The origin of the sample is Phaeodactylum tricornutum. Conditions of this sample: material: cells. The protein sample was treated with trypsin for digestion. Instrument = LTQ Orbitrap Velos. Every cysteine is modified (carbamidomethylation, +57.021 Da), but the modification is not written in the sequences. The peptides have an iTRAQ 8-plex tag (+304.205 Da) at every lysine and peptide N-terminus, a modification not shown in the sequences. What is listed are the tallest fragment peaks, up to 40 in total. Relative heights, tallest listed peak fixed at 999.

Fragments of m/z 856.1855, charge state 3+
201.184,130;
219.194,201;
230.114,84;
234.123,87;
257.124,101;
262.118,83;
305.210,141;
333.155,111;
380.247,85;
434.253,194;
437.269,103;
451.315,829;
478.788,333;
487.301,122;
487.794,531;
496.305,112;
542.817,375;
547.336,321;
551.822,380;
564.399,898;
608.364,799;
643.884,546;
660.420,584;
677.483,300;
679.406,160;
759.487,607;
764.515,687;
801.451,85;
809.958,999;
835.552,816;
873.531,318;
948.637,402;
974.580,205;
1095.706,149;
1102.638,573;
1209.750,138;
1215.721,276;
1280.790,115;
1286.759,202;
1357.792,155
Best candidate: EIIVNTQLAANFLASLLK
ID confidence: high
PTMs: only the fixed ones | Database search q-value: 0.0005 | Source protein: Ribosomal protein (PTTT1_LOCUS25626, A0A8J9X2Z5) | Position in protein: 189-206 | Species: Phaeodactylum tricornutum | Precursor neutral mass: 2565.535 Da
Annotation: 230.114 is int(TQ), 234.123 is int(NF-CO), 257.124 is int(AAN), 262.118 is int(NF), 305.210 is intact tag, 333.155 is int(ANF), 434.253 is b1, 451.315 is y1, 547.336 is b2, 564.399 is y2, 660.420 is b3, 677.483 is y3, 759.487 is b4, 764.515 is y4, 835.552 is y5, 873.531 is b5, 948.637 is y6, 974.580 is b6, 1095.706 is y7, 1102.638 is b7, 1209.750 is y8, 1215.721 is b8, 1280.790 is y9, 1286.759 is b9, 1357.792 is b10